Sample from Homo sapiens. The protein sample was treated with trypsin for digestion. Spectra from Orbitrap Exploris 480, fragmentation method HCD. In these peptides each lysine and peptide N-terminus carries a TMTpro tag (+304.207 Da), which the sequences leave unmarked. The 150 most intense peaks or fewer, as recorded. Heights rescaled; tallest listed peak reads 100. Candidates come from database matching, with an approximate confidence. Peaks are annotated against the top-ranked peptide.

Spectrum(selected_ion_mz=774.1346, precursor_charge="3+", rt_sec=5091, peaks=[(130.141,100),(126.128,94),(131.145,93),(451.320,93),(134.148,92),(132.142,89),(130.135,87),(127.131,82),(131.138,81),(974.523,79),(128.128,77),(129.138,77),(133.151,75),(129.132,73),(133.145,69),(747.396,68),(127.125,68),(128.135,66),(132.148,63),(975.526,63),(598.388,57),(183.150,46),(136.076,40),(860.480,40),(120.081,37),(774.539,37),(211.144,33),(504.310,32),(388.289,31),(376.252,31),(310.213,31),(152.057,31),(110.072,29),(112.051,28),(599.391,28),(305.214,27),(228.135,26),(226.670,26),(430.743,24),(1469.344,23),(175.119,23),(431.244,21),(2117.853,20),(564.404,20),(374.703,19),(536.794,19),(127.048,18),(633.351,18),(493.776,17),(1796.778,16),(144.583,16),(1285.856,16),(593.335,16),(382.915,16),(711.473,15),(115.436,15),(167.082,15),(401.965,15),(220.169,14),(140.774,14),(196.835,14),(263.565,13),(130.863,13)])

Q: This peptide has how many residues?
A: 15 amino acid residues.

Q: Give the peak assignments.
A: tag reporter 130.141, tag reporter 126.128, tag reporter 131.145, y1 451.320, tag reporter 134.148, tag reporter 132.142, tag reporter 130.135, tag reporter 127.131, tag reporter 131.138, b6 974.523, tag reporter 128.128, tag reporter 129.138, tag reporter 133.151, tag reporter 129.132, tag reporter 133.145, b4 747.396, tag reporter 127.125, tag reporter 128.135, tag reporter 132.148, b6 13C 975.526, y2 598.388, internal-PL-CO 183.150, b5 860.480, immonium F 120.081, internal-PL 211.144, b2 504.310, b1 376.252, internal-PLV 310.213, y2 13C 599.391, cleaved tag 305.214, internal-NL 228.135, b3 633.351, y3 711.473

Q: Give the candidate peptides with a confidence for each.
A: {"AQENLNPLVVLNLFK": "high"}

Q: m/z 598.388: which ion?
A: That peak, m/z 598.388, is y2: the last 2 residues (FK), charge 1+.

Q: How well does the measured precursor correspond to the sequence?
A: Theoretical m/z = 774.1343, thus error = +0.4 ppm.